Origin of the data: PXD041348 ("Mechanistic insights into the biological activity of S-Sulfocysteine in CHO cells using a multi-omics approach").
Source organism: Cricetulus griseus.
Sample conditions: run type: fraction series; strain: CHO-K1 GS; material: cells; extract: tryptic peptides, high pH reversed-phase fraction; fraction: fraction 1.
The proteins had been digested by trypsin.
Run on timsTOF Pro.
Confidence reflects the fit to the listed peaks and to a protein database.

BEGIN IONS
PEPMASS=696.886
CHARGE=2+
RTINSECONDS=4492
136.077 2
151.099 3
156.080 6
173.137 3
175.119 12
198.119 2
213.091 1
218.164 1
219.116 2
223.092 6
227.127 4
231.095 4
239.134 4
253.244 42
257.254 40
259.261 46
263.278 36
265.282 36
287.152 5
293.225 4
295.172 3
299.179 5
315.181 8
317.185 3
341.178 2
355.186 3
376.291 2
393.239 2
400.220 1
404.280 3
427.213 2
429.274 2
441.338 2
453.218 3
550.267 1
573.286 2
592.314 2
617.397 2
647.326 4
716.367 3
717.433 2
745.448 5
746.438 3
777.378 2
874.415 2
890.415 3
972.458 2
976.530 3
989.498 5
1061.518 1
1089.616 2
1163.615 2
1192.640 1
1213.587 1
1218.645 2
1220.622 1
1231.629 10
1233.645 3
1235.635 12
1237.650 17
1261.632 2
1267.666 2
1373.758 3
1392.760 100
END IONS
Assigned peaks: {"y1 +R": 175.119, "y5": 647.326, "y7 +NE": 890.415, "y8 +V": 989.498, "b1 +(+304.21)-V": 404.280, "b3 +VN": 617.397, "b4 +E": 746.438, "b6 +TE": 976.530, "b7 +L": 1089.616, "b8 +E": 1218.645, "y3-NH3": 400.220, "y8-NH3": 972.458, "a1": 376.291, "p": 1392.760}
Sequence: (+304.21)-VVNETELER
Confidence in the match: high
Calculated monoisotopic mass: 1391.7581 Da
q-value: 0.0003
Measured neutral mass: 1391.757 Da
Order not fixed by the main ion series: T5-E6